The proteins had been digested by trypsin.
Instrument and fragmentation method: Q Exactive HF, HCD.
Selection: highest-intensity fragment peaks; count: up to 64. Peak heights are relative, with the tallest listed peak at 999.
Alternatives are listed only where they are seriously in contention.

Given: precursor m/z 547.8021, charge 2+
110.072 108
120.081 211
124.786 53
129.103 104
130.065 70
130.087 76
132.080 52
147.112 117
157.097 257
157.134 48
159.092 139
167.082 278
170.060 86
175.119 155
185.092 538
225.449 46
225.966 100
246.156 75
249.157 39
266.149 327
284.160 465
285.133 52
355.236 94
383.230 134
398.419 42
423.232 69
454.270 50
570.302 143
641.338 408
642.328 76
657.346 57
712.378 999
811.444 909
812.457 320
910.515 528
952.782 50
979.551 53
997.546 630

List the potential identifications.
PSVVAAFFTR - high

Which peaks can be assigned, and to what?
m/z 120.081: immonium F
m/z 157.097: a(2)
m/z 167.082: b(2)-18
m/z 175.119: y(1)
m/z 185.092: b(2)
m/z 266.149: b(3)-18
m/z 284.160: b(3)
m/z 355.236: a(4)
m/z 383.230: b(4)
m/z 423.232: y(3)
m/z 454.270: b(5)
m/z 570.302: y(4)
m/z 641.338: y(5)
m/z 712.378: y(6)
m/z 811.444: y(7)
m/z 910.515: y(8)
m/z 997.546: y(9)

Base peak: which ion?
The peak at m/z 712.378 comes from y(6), that is, the last 6 residues (AAFFTR), charge 1+.